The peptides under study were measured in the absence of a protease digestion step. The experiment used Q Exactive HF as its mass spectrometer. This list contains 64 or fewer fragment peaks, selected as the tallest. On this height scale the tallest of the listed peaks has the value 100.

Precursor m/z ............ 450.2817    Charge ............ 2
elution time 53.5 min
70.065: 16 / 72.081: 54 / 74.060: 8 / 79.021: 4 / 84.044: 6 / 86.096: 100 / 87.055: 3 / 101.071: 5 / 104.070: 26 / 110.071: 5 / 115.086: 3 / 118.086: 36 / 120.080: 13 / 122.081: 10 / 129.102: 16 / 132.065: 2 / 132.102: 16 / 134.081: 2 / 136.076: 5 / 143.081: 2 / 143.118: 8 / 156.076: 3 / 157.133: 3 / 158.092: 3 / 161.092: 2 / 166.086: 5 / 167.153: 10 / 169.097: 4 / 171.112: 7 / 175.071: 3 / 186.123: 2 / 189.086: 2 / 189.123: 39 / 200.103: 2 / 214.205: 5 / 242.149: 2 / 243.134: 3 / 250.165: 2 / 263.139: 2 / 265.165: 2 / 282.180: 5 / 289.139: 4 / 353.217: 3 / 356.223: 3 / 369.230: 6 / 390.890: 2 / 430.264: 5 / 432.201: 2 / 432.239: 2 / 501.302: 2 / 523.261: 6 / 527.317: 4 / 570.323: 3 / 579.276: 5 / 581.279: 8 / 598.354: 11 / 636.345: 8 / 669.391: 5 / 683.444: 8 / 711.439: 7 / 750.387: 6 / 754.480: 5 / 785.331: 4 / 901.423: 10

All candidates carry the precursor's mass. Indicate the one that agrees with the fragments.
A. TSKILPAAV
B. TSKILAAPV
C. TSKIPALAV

Chosen: C (TSKIPALAV). Matched b and y ions: 6 for A, 3 for B and 8 for C.

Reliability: highly likely, 90%
Also possible: KIGEVALAV - less likely, 5%
Explained peaks for the leading candidate:
- 118.086: y1
- 189.123: y2
- 189.086: b2
- 430.264: b4
- 527.317: b5
- 598.354: b6
- 711.439: b7
- 356.223: b7^2
- 171.112: y2-H2O
- 74.060: a1
- 161.092: a2
- 683.444: a7
- 169.097: PA internal
- 282.180: IPA internal
- 353.217: PALA internal
- 70.065: imm. P
- 72.081: imm. V
- 86.096: imm. L/I